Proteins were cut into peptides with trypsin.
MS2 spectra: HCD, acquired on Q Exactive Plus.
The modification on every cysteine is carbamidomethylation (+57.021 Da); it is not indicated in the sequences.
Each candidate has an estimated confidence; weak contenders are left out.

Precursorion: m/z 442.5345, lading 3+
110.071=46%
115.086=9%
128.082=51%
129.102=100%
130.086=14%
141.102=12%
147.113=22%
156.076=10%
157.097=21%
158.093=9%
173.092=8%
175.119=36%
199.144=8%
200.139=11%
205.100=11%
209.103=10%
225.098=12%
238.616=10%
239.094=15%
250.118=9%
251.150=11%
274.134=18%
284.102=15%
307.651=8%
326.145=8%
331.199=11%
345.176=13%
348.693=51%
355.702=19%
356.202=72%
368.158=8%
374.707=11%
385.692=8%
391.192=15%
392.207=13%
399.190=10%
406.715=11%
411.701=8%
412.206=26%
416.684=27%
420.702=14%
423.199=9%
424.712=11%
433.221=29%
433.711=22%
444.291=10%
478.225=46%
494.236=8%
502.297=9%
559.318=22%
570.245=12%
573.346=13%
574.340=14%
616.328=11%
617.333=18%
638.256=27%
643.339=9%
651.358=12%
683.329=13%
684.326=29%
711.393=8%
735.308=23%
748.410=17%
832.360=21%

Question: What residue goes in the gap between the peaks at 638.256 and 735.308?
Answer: A gap of 97.052 fits proline (P), residue mass 97.053.

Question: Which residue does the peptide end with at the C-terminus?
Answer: R (arginine).

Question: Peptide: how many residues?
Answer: Number of residues: 12.

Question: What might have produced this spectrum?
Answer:
1) APSHTPPCSSER	99%

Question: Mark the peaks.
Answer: y1 175.119 | y3 391.192 | y4 478.225 | y5 638.256 | y6 735.308 | y6(2+) 368.158 | y7 832.360 | y7(2+) 416.684 | b5 494.236 | y1-NH3 158.093 | y10-H2O(2+) 570.245 | b5-H2O(2+) 238.616 | a2 141.102 | internal SHT 326.145 | internal PSHT 423.199 | internal HTPP 433.221 | imm H 110.071

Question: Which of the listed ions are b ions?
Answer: b5.

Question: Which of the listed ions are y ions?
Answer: y1, y3, y4, y5, y6 and y7.